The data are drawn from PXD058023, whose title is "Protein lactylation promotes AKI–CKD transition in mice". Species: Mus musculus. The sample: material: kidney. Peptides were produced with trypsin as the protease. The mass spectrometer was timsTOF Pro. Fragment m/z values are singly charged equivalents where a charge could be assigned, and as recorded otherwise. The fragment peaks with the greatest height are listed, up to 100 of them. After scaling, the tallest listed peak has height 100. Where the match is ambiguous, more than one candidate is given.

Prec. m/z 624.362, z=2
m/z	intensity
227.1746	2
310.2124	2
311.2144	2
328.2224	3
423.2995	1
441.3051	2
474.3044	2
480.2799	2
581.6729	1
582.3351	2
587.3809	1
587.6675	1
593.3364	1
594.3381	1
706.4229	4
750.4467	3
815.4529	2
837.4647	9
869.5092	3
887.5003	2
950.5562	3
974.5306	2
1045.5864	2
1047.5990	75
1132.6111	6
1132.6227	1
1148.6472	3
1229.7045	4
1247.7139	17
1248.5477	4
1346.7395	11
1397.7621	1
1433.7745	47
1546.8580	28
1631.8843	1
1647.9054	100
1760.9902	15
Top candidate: VTPLMIK(hib)GFR, probability 90%
Theoretical neutral mass: 1246.7108 Da
Backbone bonds with an ion: 7 of 9
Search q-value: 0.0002
From protein: Selenide, water dikinase 2 (Sephs2, P97364)
Protein positions: 194-203
Protein's organism: Mus musculus
Stretches of unproven order: G8-R10
Fragment ions: 1047.60: y8, 1247.71: parent, 837.46: y6, 706.42: y5, 950.56: y7, 1148.65: y9, 869.51: b7, 593.34: y4